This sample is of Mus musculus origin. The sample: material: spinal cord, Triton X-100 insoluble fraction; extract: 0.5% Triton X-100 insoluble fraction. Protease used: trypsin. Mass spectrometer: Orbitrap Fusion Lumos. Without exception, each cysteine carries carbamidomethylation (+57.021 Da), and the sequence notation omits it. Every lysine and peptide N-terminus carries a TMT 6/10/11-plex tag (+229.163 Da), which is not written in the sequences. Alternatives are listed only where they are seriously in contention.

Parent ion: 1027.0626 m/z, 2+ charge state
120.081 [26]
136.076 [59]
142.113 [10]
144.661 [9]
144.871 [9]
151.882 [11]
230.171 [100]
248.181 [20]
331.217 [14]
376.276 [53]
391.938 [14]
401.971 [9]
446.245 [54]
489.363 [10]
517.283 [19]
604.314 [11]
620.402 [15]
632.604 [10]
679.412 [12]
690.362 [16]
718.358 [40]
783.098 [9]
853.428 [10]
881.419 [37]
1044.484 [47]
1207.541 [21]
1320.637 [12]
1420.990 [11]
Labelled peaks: 376.276 y1 +K; 489.363 y2 +L; 620.402 y3 +M; 331.217 b1 +T; 446.245 b2 +D; 517.283 b3 +A; 604.314 b4 +S; 718.358 b5 +N; 881.419 b6 +Y; 1044.484 b7 +Y; 1207.541 b8 +Y; 1320.637 b9 +L; 690.362 a5; 853.428 a6; 136.076 Imm-Y; 230.171 tag ion
Leading candidate: TDASNYYYLIMLK
Posterior probability: 0.99
Formula: C90[13C]8H151N17[15N]2O26S
Theoretical neutral mass: 2052.1007 Da
Error: +4.8 ppm
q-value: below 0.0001
Protein: Anillin (Anln, Q8K298)
Protein positions: 822-834